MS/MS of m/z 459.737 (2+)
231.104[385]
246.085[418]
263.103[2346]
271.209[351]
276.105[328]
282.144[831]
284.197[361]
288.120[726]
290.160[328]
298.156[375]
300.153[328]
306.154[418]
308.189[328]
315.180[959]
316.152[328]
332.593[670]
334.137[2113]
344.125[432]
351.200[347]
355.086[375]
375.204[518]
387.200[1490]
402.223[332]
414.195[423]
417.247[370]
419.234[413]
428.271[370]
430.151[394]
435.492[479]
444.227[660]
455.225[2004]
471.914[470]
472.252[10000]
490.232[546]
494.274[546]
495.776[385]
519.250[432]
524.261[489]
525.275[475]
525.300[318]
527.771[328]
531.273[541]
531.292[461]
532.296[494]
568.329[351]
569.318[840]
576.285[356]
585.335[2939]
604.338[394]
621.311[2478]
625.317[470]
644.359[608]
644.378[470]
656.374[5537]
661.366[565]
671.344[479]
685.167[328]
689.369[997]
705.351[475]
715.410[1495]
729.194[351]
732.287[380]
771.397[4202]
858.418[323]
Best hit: FDALPAER
Confidence: 99%
Mods: none
Theoretical neutral mass: 917.4607 Da
Intensity explained: 49%
Bond coverage: 4 of 7
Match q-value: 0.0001
From protein: tRNA-2-methylthio-N(6)-dimethylallyladenosine synthase (miaB, A0A0H3C5U7)
Measured neutral mass: 917.459 Da
Fragment ions: 263.103 [b2]; 334.137 [b3]; 455.225 [y4-NH3]; 472.252 [y4]; 585.335 [y5]; 656.374 [y6]; 771.397 [y7]

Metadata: Species: Caulobacter vibrioides NA1000. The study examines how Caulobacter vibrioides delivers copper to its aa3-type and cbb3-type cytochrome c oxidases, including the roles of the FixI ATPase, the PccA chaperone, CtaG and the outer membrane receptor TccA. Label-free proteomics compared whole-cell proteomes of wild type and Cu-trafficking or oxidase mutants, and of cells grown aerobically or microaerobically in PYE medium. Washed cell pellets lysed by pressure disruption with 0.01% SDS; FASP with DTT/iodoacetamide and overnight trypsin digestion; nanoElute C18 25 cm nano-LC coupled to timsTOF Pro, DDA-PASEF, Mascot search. The proteins had been digested by trypsin. MS used: timsTOF Pro.